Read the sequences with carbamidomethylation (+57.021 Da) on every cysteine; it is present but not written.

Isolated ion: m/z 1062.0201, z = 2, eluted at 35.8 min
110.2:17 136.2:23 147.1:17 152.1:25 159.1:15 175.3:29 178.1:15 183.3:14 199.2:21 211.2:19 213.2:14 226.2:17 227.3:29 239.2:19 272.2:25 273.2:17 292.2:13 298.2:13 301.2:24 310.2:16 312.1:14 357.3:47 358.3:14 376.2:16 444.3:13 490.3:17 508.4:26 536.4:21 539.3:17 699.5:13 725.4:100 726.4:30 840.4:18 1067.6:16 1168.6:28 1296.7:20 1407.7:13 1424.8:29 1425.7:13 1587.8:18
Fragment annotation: {"175.3": "y1", "376.2": "y3", "539.3": "y4", "725.4": "y5", "840.4": "y6", "1067.6": "y8", "1168.6": "y9", "1296.7": "y10", "1424.8": "y11", "1587.8": "y12", "227.3": "b2", "298.2": "b3", "536.4": "b5", "699.5": "b6", "1407.7": "y11-NH3", "199.2": "a2", "508.4": "a5", "110.2": "immonium H", "136.2": "immonium Y", "159.1": "immonium W", "726.4": "y5 13C", "1425.7": "y11 13C"}
Putative peptide: LLATHYQQTNLDWYNSR - firm
Formula: C95H139N27O29
Calculated monoisotopic mass: 2122.0232 Da
Explained intensity: 61%
Bonds covered: 12 of 16
Taxon: Escherichia coli
Neutral mass: 2122.026 Da
Stretches of unproven order: T4-H5, N10-L11, N15-S16

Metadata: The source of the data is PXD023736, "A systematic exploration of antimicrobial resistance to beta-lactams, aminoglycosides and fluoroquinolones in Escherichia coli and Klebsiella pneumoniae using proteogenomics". Species sampled: Escherichia coli. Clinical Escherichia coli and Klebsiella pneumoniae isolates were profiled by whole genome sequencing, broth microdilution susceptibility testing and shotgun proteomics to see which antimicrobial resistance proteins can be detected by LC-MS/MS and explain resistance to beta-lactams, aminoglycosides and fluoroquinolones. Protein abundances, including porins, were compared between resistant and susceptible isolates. Conditions of this sample: material: cell pellet; medium: Mueller-Hinton II broth; time: overnight culture. The peptides come from proteins digested with trypsin. For these measurements the instrument was Orbitrap Fusion Lumos and fragmentation was done by HCD. Expect fragment mass errors of up to 0.5 m/z.